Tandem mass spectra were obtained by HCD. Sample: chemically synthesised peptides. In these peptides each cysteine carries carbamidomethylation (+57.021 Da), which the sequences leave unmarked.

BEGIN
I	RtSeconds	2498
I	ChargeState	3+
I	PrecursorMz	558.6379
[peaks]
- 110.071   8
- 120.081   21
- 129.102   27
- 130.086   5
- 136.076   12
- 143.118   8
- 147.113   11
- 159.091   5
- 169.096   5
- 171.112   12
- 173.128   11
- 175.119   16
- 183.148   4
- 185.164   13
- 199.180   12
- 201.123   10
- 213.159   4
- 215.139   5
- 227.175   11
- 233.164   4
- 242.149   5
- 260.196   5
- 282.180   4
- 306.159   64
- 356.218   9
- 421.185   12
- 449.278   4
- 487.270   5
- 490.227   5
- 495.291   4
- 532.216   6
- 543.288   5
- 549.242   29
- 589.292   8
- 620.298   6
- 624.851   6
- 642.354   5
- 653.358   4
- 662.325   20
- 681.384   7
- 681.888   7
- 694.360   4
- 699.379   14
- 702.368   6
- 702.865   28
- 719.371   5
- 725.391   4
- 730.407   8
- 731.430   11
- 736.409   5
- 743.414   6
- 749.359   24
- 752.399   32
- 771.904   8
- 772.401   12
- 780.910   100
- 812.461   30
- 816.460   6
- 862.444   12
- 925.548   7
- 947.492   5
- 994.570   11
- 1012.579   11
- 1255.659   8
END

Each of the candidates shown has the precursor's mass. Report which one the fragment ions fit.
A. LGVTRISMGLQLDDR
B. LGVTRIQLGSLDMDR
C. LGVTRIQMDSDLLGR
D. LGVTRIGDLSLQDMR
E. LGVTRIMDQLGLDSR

D fits best. In terms of matched b and y ions, the counts are 5 for A, 6 for B, 5 for C, 14 for D and 5 for E.

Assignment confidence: 0.99
Fragment annotation: a2 (143.118), b2 (171.112), internal VT-CO (173.128), y1 (175.119), internal VT (201.123), internal LQ (242.149), y2 (306.159), y3 (421.185), y4-NH3 (532.216), y4 (549.242), y5 (662.325), y12++ (702.865), y6 (749.359), y13++ (752.399), y14-H2O++ (771.904), y14-NH3++ (772.401), y14++ (780.910), b8 (812.461), y7 (862.444), b9 (925.548), b10-H2O (994.570), b10 (1012.579)